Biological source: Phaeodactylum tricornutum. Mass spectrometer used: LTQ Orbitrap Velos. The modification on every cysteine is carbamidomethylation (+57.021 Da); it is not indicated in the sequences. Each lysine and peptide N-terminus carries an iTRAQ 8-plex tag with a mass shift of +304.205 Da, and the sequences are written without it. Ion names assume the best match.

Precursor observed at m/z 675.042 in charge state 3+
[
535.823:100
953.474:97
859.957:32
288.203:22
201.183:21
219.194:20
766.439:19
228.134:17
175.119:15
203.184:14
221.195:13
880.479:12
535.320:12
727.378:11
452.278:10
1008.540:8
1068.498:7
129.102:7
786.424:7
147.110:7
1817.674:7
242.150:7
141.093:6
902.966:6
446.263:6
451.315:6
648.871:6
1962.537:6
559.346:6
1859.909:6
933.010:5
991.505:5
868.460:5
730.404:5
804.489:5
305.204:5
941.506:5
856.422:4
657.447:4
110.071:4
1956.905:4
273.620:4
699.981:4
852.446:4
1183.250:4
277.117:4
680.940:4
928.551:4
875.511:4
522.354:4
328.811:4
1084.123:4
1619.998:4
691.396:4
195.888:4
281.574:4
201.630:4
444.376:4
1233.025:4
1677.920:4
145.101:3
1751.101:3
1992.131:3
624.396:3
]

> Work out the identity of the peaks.
| m/z | ion |
|---|---|
| 175.119 | y1 +R |
| 288.203 | y2 +L |
| 727.378 | y5 +YFE |
| 856.422 | y6 +E |
| 953.474 | y7 +P |
| 1068.498 | y8 +D |
| 786.424 | y10²⁺ +KA |
| 452.278 | b1 +F |
| 535.823 | b4²⁺ +KAD |
| 648.871 | b6²⁺ +PE |
| 730.404 | b7²⁺ +Y |
| 868.460 | b9²⁺ +FE |
| 859.957 | b9-NH3²⁺ |
| 277.117 | internal FE |

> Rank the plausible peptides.
FKADPEYFELR (prob. 99%)

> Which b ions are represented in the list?
b1, b4, b6, b7 and b9.

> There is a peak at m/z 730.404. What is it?
Peak at m/z 730.404, assigned b7²⁺: the first 7 residues (FKADPEY), charge 2+.